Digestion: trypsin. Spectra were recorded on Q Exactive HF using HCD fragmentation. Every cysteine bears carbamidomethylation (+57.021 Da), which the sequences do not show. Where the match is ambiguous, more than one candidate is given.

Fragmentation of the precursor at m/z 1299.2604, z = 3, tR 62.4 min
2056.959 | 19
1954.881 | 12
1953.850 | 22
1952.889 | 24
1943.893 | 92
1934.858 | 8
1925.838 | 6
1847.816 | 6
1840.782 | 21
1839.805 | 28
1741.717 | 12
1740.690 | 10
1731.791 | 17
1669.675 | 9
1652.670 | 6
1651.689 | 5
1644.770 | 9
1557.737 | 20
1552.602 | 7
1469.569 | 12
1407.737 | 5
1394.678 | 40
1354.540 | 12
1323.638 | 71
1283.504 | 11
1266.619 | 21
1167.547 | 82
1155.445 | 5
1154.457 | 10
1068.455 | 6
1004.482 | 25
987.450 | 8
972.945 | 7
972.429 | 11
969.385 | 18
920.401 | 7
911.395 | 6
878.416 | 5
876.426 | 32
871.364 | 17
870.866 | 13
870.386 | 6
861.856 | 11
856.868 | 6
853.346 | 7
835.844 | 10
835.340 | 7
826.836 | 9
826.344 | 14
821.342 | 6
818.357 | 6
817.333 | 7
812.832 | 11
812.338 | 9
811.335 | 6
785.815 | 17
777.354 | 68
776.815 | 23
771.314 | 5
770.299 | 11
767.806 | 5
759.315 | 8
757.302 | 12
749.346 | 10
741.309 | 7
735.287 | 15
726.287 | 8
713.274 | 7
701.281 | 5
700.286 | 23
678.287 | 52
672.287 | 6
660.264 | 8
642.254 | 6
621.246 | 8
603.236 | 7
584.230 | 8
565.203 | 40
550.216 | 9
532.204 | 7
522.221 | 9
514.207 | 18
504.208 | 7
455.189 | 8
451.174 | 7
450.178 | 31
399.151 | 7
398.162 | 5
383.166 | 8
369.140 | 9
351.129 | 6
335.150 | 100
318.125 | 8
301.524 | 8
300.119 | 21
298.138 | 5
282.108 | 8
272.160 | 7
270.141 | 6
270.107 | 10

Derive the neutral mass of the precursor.
3894.759 Da, i.e. (m/z − 1.00728) × 3.

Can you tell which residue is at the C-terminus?
R (arginine).

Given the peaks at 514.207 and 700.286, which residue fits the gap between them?
The two peaks differ by 186.079; this matches tryptophan (W), residue mass 186.079.

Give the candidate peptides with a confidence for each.
TSGHMWGPDGQEADTVAVLPDSSYAGVYQVVIDDCR
Estimated probability: 99%

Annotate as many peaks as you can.
| m/z | ion |
|---|---|
| 335.150 | y2+ |
| 1943.893 | y17+ |
| 1167.547 | y9+ |
| 1323.638 | y11+ |
| 777.354 | y6+ |
| 678.287 | y5+ |
| 565.203 | y4+ |
| 1394.678 | y12+ |
| 876.426 | y7+ |
| 450.178 | y3+ |
| 1839.805 | b18+ |
| 1004.482 | y8+ |
| 1952.889 | b19+ |
| 776.815 | b15-H2O++ |
| 700.286 | b6+ |
| 1266.619 | y10+ |
| 300.119 | internal-PDS |
| 1557.737 | y13+ |
| 2056.959 | y18+ |
| 514.207 | b5+ |
| 969.385 | b9+ |
| 1731.791 | y15+ |
| 785.815 | b15++ |
| 871.364 | b17++ isotope |
| 735.287 | b14++ |
| 826.344 | b16-H2O++ |
| 870.866 | b17++ |
| 1354.540 | b13+ |
| 1469.569 | b14+ |
| 757.302 | b7+ |
| 1283.504 | b12+ |
| 972.429 | y17++ |
| 861.856 | b17-H2O++ |
| 270.107 | internal-GPD |
| 835.844 | b16++ isotope |
| 1154.457 | b11+ |
| 826.836 | b16-NH3++ |
| 550.216 | internal-PDSSY |
| 1669.675 | b16+ |
| 1644.770 | y14+ |
| 318.125 | y2-NH3+ |
| 282.108 | internal-PDS-H2O |
| 726.287 | b14-H2O++ |
| 1934.858 | b19-H2O+ |
| 383.166 | b4+ |
| 987.450 | y8-NH3+ |
| 621.246 | internal-PDSSYA |
| 920.401 | b18++ |
| 1552.602 | b15-H2O+ |
| 835.340 | b16++ |
| 272.160 | internal-TVA |
| 911.395 | b18-H2O++ |
| 642.254 | b12++ |
| 672.287 | a6+ |
| 1652.670 | b16-NH3+ |
| 1925.838 | y17-H2O+ |
| 1651.689 | b16-H2O+ |